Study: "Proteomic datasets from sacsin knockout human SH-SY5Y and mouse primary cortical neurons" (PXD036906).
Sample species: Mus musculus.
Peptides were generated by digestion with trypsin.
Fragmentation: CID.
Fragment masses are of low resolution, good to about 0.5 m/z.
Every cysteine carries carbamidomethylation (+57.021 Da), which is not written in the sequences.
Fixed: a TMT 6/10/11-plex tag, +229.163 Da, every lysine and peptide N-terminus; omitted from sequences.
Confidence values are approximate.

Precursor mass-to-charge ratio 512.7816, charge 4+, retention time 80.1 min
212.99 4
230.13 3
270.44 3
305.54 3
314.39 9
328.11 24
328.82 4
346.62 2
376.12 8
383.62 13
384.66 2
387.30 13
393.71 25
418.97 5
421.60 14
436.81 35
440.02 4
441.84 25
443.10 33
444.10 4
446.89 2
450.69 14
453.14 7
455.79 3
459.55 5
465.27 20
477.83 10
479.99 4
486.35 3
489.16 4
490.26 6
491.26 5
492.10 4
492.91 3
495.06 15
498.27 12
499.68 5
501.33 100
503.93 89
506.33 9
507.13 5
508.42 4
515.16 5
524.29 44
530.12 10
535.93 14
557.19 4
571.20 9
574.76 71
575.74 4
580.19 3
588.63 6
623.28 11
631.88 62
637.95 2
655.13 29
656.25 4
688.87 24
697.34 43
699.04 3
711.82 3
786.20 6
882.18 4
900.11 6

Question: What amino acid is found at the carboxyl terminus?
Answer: It is lysine (K).

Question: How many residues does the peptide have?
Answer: It has 13 residues.

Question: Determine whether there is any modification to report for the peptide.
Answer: No reportable modification.

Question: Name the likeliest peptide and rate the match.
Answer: VNPDMNFEVFIHK
Estimated confidence: 99%

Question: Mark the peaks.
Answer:
* 383.62 = y7(3+)
* 387.30 = y4(2+)
* 393.71 = b5(2+)
* 421.60 = y8(3+)
* 436.81 = y5(2+)
* 441.84 = b6-H2O(2+)
* 443.10 = b2
* 444.10 = b2 13C
* 450.69 = b6(2+)
* 465.27 = y9(3+)
* 501.33 = y6(2+)
* 503.93 = y10(3+)
* 524.29 = b7(2+)
* 574.76 = y7(2+)
* 631.88 = y8(2+)
* 655.13 = b4
* 656.25 = b4 13C
* 697.34 = y9(2+)

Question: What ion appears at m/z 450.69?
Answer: Identity of m/z 450.69: b6(2+) - the first 6 residues (VNPDMN), charge 2+.

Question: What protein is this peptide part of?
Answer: Ras-related GTP-binding protein C (Rragc, Q99K70), residues 166 to 178.